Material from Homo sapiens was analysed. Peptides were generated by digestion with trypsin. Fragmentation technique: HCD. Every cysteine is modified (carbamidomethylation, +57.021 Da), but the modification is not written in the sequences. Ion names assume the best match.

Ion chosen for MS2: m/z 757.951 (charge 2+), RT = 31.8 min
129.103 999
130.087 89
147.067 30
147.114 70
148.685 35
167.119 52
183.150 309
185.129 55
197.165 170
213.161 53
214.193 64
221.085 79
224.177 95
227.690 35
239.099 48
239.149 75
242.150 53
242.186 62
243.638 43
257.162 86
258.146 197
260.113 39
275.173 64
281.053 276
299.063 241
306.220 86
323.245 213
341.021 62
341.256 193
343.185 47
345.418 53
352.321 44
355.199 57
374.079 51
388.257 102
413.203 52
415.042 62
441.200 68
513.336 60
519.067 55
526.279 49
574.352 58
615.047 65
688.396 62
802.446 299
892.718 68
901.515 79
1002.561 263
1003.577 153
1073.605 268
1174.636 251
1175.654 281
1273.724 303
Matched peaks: 129.103 (y(1)-H2O), 1273.724 (y(12)), 802.446 (y(7)), 1073.605 (y(10)), 1002.561 (y(9)), 1174.636 (y(11)), 323.245 (b(3)-H2O), 258.146 (y(2)-NH3), 341.256 (b(3)), 388.257 (y(3)), 224.177 (b(2)-H2O), 130.087 (y(1)-NH3), 257.162 (y(2)-H2O), 901.515 (y(8)), 147.114 (y(1)), 214.193 (a(2)), 275.173 (y(2)), 688.396 (y(6)), 242.186 (b(2)), 513.336 (b(5)), 574.352 (y(5)), 242.150 (int(LQ)), 213.161 (int(IV))
Peptide candidates:
* KIVTATVNNSVLQK	confident
Modifications: none
Elemental formula: C66H119N19O21
Share of listed intensity explained: 59%
Cleavages seen: 11 of 13
Protein's organism: Homo sapiens
Precursor neutral mass: 1513.887 Da
Order not shown by the fragments: K1-I2, S10-V11